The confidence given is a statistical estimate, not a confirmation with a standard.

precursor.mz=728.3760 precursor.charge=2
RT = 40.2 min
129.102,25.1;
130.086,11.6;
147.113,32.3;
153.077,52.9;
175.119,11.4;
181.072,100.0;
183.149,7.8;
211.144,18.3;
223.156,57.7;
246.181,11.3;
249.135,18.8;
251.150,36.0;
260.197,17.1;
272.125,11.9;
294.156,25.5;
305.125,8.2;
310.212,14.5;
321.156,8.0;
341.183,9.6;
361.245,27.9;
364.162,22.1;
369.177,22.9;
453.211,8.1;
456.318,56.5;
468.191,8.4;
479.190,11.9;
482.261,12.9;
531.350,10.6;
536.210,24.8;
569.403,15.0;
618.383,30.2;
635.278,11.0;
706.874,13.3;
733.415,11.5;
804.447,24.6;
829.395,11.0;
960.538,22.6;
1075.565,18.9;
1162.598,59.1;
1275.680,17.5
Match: (+43.01)-HISDGVADSGLTLK [0.99]
Modified residues: carbamylation on the N-terminus
Formula: C61H102N18O23
Calculated mass: 1454.7365 Da
Precursor mass error: +0.6 ppm
Share of listed intensity explained: 60%
Backbone bonds with an ion: 11 of 13
Source protein: Mitochondrial Rho GTPase 1 (RHOT1, Q8IXI2)
Protein positions: 236-249
Taxon: Homo sapiens
Observed mass: 1454.737 Da
Order not fixed by the main ion series: G5-V6, G10-L11
Fragment annotation: 129.102: y1-H2O | 130.086: y1-NH3 | 147.113: y1 | 153.077: a1 | 181.072: b1 | 260.197: y2 | 272.125: int. DGV | 294.156: b2 | 361.245: y3 | 456.318: y4-H2O | 531.350: y5 | 618.383: y6 | 733.415: y7 | 804.447: y8 | 960.538: y10 | 1075.565: y11 | 1162.598: y12 | 1275.680: y13

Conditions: Sampled organism(s): Homo sapiens. Conditions of this sample: clinical group: histologically normal; time: adult; material: monocytes; extract: basic reversed-phase peptide fractionation; method: basic reversed-phase fractionation, LTQ Orbitrap Elite; fraction: 17. Protein digestion was performed with trypsin. Fragmentation: HCD.